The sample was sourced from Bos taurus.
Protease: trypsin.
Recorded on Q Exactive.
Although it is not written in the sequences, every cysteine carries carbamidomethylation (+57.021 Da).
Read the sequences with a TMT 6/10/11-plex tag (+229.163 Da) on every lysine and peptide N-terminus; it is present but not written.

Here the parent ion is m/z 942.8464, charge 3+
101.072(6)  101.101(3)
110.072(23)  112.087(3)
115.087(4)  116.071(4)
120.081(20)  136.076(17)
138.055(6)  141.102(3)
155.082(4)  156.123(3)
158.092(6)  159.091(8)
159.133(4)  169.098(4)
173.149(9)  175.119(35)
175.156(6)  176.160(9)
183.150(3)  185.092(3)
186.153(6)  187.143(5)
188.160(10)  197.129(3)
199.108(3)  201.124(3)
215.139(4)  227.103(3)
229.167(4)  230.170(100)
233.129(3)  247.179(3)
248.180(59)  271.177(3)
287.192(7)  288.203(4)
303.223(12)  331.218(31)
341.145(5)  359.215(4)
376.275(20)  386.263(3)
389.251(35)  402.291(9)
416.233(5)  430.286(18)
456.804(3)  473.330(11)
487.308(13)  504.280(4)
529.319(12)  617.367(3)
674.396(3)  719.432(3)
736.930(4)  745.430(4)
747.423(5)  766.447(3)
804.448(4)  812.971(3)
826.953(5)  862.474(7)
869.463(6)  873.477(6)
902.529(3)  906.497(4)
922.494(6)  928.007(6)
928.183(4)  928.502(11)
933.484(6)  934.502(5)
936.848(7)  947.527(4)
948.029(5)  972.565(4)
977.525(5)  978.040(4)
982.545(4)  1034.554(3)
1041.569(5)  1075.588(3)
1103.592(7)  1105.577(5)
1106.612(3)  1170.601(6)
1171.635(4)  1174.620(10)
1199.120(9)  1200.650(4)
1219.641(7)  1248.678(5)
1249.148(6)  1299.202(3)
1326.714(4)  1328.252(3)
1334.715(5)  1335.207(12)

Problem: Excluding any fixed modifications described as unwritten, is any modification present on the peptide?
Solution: None.

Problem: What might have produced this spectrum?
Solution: TVGPYGETFNKAMVQQLDTLR
Confidence: confident

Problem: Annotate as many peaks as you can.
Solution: immonium Q (101.07), immonium R-NH3 (112.09), immonium F (120.08), immonium Y (136.08), GP internal (155.08), y1-NH3 (158.09), y1 (175.12), TL-CO internal (187.14), TL-H2O internal (197.13), TL internal (215.14), cleaved tag (230.17), y2-NH3 (271.18), y2 (288.20), a1 (303.22), b1 (331.22), y3 (389.25), a2 (402.29), b2 (430.29), b3 (487.31), y4 (504.28), y5 (617.37), a5 (719.43), y6 (745.43), b5 (747.42), y11++ (766.45), b6 (804.45), b11++ (826.95), b12++ (862.47), y7 (873.48), b13++ (928.01), b13++ isotope (928.50), b7 (933.48), parent-H2O+++ (936.85), y14++ (947.53), y14++ isotope (948.03), y8 (972.57), b14++ (977.53), b8 (1034.55), b15++ (1041.57), y9 (1103.59), b16++ (1105.58), y18++ (1170.60), y10 (1174.62), y19++ (1199.12), b18++ (1219.64), y20++ (1248.68), b20++ (1326.71)

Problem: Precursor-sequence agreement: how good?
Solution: The calculated value is m/z 942.8457, and the resulting error is +0.8 ppm.

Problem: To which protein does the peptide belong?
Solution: Apolipoprotein A-IV (APOA4, Q32PJ2), residues 306 to 326.

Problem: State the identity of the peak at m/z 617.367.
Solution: m/z 617.367, ion y5, the last 5 residues (LDTLR), charge 1+.

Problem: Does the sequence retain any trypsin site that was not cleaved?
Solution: 1 (after K11).